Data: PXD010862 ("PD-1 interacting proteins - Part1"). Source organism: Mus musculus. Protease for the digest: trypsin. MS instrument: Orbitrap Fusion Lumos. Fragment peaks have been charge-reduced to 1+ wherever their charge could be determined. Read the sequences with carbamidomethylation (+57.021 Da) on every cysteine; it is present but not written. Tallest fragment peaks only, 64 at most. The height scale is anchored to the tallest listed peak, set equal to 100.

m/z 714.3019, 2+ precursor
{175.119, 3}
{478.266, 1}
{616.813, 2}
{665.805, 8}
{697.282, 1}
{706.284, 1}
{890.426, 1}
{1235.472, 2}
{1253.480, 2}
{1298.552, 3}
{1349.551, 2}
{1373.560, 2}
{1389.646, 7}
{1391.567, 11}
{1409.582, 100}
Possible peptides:
- EQLEEEEEAKR and a calcium ion in place of two protons (+37.947 Da), position not fixed by the fragments - 0.40
Observed mass: 1426.589 Da
Ion assignments: 1298.552 is y10; 175.119 is y1; 1253.480 is b10; 1235.472 is b10-H2O; 890.426 is y7